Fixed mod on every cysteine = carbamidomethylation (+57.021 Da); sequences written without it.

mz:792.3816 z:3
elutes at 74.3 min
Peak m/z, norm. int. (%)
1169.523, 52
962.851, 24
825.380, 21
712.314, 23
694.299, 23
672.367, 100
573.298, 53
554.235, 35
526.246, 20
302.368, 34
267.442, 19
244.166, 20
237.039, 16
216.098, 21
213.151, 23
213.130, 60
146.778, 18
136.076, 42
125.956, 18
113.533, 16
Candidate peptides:
  [Gln->pyro-Glu]-QGTFHASISQEYGTNVVGGTNPK (90%)
Bond coverage: 6 of 22 | Organism: Saccharomyces cerevisiae
Explained peaks:
- 136.076: imm(Y)
- 216.098: internal-SQ
- 244.166: y2
- 554.235: b5
- 573.298: y6
- 672.367: y7
- 694.299: b7-H2O
- 825.380: b8
- 1169.523: b11

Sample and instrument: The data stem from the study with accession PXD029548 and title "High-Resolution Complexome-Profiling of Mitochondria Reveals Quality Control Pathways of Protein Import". Sampled organism(s): Saccharomyces cerevisiae. The proteins underwent trypsin digestion. Measured on Orbitrap Exploris 480.